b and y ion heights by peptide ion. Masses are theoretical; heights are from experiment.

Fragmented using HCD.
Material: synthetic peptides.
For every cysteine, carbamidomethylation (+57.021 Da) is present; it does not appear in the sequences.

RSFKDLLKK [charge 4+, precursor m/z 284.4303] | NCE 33
244.140 ... 100 [b2]; 634.331 ... 85 [b5]; 317.669 ... 83 [b5²⁺]; 391.209 ... 74 [b3]; 147.113 ... 69 [y1]; 275.208 ... 56 [y2];
519.304 ... 37 [b4]; 388.292 ... 26 [y3]; 616.403 ... 7 [y5]; 194.650 ... 4 [y3²⁺]; 501.376 ... 4 [y4]

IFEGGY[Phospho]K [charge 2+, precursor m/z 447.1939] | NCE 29
504.185 ... 100 [y4]; 633.228 ... 99 [y5]; 780.296 ... 98 [y6]; 261.160 ... 29 [b2]; 447.164 ... 28 [y3]; 390.142 ... 21 [y2];
147.113 ... 12 [y1]; 390.652 ... 6 [y6²⁺]; 390.202 ... 1 [b3]

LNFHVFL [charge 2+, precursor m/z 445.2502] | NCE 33
512.262 ... 100 [b4]; 132.102 ... 80 [y1]; 611.330 ... 71 [b5]; 279.170 ... 49 [y2]; 776.409 ... 41 [y6]; 228.134 ... 39 [b2];
515.298 ... 33 [y4]; 662.366 ... 20 [y5]; 758.398 ... 18 [b6]; 375.203 ... 8 [b3]

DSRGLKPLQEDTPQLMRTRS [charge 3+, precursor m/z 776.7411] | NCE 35
545.295 ... 100 [y9²⁺]; 836.428 ... 18 [y14²⁺]; 1239.633 ... 16 [b11]; 494.771 ... 13 [y8²⁺]; 657.368 ... 12 [b6]; 602.809 ... 10 [y10²⁺];
985.528 ... 10 [y17²⁺]; 359.167 ... 8 [b3]; 1124.606 ... 7 [b10]; 529.273 ... 4 [b5]; 562.807 ... 4 [b10²⁺]; 620.320 ... 4 [b11²⁺];
731.359 ... 4 [y12²⁺]; 363.199 ... 3 [y3]; 670.844 ... 3 [b12²⁺]; 719.370 ... 3 [b13²⁺]; 867.505 ... 3 [b8]; 900.475 ... 3 [y15²⁺];
988.536 ... 3 [y8]; 377.714 ... 2 [b7²⁺]; 434.256 ... 2 [b8²⁺]; 498.285 ... 2 [b9²⁺]; 203.066 ... 1 [b2]; 262.151 ... 1 [y2];
382.216 ... 1 [y6²⁺]; 763.424 ... 1 [y6]; 787.901 ... 1 [y13²⁺]; 957.017 ... 1 [y16²⁺]; 1089.583 ... 1 [y9]

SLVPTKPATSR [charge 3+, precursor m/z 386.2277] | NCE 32
531.289 ... 100 [y5]; 201.123 ... 37 [b2]; 429.246 ... 23 [y8²⁺]; 760.431 ... 17 [y7]; 659.383 ... 15 [y6]; 330.195 ... 9 [y6²⁺];
266.148 ... 5 [y5²⁺]; 434.236 ... 5 [y4]; 175.119 ... 4 [y1]; 363.199 ... 3 [y3]; 857.484 ... 3 [y8]; 380.719 ... 2 [y7²⁺];
478.780 ... 2 [y9²⁺]; 262.151 ... 1 [y2]; 300.192 ... 1 [b3]

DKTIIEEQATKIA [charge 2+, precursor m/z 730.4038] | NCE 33
244.129 ... 100 [b2]; 345.177 ... 55 [b3]; 458.261 ... 39 [b4]; 203.139 ... 29 [y2]; 331.234 ... 26 [y3]; 415.219 ... 26 [b7²⁺];
1002.547 ... 22 [y9]; 1129.573 ... 17 [b10]; 700.388 ... 16 [b6]; 571.345 ... 14 [b5]; 889.463 ... 14 [y8]; 432.282 ... 13 [y4];
1028.526 ... 13 [b9]; 685.880 ... 12 [b12²⁺]; 1216.678 ... 12 [y11]; 760.420 ... 10 [y7]; 829.430 ... 9 [b7]; 1115.631 ... 9 [y10];
503.319 ... 7 [y5]

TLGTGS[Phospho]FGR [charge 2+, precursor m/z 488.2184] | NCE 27
761.298 ... 100 [y7]; 215.139 ... 55 [b2]; 272.160 ... 9 [b3]; 379.209 ... 9 [y3]; 704.276 ... 9 [y6]; 603.229 ... 7 [y5];
437.695 ... 6 [y8²⁺]; 744.296 ... 6 [b7]; 175.119 ... 5 [y1]; 381.153 ... 5 [y7²⁺]; 430.230 ... 5 [b5]; 232.140 ... 4 [y2];
352.642 ... 2 [y6²⁺]; 546.207 ... 2 [y4]; 874.382 ... 2 [y8]; 373.208 ... 1 [b4]

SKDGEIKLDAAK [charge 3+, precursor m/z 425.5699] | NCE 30
530.288 ... 100 [y10²⁺]; 517.298 ... 58 [y5]; 289.187 ... 35 [y3]; 147.113 ... 34 [y1]; 645.393 ... 31 [y6]; 404.214 ... 26 [y4];
472.774 ... 26 [y9²⁺]; 379.742 ... 23 [y7²⁺]; 216.134 ... 18 [b2]; 630.309 ... 16 [b6]; 594.335 ... 13 [y11²⁺]; 331.161 ... 11 [b3];
218.150 ... 10 [y2]; 517.225 ... 10 [b5]; 323.200 ... 7 [y6²⁺]; 493.761 ... 5 [b9²⁺]

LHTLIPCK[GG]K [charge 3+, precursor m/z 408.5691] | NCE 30
646.334 ... 100 [y4]; 352.198 ... 65 [b3]; 251.150 ... 64 [b2]; 465.282 ... 60 [b4]; 323.671 ... 50 [y4²⁺]; 549.281 ... 36 [y3];
389.251 ... 30 [y2]; 578.366 ... 14 [b5]; 147.113 ... 6 [y1]; 759.418 ... 2 [y5]